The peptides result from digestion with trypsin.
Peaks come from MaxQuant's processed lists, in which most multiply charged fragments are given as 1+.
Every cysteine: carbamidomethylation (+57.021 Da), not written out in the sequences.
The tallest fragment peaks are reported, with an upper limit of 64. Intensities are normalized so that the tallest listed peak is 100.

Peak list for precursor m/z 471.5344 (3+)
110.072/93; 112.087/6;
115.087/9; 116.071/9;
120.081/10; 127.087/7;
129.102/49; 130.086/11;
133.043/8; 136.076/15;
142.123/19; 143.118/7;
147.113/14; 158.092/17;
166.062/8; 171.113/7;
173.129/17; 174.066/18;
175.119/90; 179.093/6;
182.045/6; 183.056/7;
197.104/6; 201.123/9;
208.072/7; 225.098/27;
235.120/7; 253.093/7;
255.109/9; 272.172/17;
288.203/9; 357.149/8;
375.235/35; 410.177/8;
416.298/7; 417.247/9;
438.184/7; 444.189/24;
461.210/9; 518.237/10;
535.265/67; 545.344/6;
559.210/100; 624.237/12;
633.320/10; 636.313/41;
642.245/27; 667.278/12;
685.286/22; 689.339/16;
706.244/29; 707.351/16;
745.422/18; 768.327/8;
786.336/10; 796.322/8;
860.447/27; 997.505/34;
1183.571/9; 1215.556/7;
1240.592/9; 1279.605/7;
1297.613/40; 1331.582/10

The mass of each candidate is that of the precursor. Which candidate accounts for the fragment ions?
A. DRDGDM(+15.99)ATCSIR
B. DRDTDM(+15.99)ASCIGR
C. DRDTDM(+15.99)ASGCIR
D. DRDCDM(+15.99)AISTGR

It's A: DRDGDM(+15.99)ATCSIR.

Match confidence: almost certain
Fragment assignments: 175.119 (y1 +R), 288.203 (y2 +I), 375.235 (y3 +S), 535.265 (y4 +C), 636.313 (y5 +T), 707.351 (y6 +A), 444.189 (b4), 559.210 (b5 +D), 706.244 (b6 +M(+15.99)), 158.092 (y1-NH3), 518.237 (y4-NH3), 689.339 (y6-H2O), 255.109 (b2-NH3), 642.245 (b6-CH4SO), 112.087 (R-NH3 immonium), 133.043 (C(cam) immonium)